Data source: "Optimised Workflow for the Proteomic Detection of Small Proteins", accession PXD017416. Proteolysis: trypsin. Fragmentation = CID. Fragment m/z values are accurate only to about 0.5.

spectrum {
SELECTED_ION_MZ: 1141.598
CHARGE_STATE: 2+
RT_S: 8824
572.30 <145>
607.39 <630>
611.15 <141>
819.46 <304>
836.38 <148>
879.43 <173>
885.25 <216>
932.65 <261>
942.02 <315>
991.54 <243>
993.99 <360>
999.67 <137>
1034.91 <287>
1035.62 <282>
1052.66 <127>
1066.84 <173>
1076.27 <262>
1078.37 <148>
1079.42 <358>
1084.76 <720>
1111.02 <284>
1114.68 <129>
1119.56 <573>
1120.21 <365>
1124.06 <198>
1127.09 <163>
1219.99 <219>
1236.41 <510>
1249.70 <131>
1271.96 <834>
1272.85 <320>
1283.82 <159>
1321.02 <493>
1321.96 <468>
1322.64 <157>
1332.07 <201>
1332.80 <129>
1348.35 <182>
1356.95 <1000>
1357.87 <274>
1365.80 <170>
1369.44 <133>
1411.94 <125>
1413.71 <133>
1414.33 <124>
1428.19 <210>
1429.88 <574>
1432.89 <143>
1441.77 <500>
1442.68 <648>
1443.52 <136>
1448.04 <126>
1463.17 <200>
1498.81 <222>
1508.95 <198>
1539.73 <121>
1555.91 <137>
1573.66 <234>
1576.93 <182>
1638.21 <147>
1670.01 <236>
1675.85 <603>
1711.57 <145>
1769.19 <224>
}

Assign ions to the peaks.
y5 607.39
y7 +LV 819.46
y8 +L 932.65
y12 1332.80
y13 +P 1429.88
y16 2+ +PNQ 885.25
y17 2+ +N 942.02
y18 2+ +D 999.67
y20 2+ +VA 1084.76
b15 1576.93
b16 +V 1675.85
y10-H2O 1114.68
b8-NH3 836.38

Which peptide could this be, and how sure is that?
1. (carb)-AVADNPNQPLSSLLLVTETEK 90%

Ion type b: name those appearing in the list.
b15 and b16.

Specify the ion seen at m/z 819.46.
The ion y7 gives the peak at m/z 819.46; it corresponds to the last 7 residues (LVTETEK), charge 1+.

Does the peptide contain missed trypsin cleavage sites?
It has none.